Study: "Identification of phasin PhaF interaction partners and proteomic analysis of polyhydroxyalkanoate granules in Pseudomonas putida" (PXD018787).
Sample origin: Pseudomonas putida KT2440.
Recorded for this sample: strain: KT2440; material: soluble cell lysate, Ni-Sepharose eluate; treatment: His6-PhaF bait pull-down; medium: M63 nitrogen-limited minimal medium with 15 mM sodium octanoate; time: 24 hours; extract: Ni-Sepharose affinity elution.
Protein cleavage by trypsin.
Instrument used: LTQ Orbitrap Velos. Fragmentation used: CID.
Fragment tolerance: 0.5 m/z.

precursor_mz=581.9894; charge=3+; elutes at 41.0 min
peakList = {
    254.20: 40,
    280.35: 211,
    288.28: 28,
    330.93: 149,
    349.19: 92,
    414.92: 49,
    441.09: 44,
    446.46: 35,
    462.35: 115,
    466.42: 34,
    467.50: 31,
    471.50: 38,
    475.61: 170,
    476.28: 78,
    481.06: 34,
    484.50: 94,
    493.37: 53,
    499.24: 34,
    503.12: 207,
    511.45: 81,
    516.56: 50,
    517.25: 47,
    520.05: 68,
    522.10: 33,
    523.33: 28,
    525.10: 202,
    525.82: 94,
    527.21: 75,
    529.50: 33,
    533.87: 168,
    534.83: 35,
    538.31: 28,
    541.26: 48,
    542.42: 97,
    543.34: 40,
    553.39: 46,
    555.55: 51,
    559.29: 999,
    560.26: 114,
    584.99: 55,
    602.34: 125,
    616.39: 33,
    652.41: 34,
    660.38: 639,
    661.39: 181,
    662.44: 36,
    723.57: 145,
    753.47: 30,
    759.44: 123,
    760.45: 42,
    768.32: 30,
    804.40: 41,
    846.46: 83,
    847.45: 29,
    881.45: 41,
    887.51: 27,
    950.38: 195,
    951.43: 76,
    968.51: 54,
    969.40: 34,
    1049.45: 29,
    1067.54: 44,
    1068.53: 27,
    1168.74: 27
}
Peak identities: y3 +SSR 349.19, y4 +I 462.35, y5 +P 559.29, y5^2 280.35, y6 +T 660.38, y6^2 330.93, y7 +V 759.44, y8 +S 846.46, y14^2 723.57, b9^2 493.37, b5-NH3 652.41, b6-NH3 753.47, b8-NH3 881.45, b9-NH3 968.51, b9-H2O^2 484.50, b10-NH3 1067.54, b10-H2O^2 533.87, y5 isotope 560.26, y6 isotope 661.39, y7 isotope 760.45, y8 isotope 847.45, b9-NH3 isotope 969.40, b10-NH3 isotope 1068.53
Best match: (+57.02)-QIEKLTGASVTPISSR
Probability correct: 45%
Alternatives: QIE(+57.02)KLTGASVTPISSR (10%); QIEK(+57.02)LTGASVTPISSR (10%)
Same sequence; the site is what is uncertain.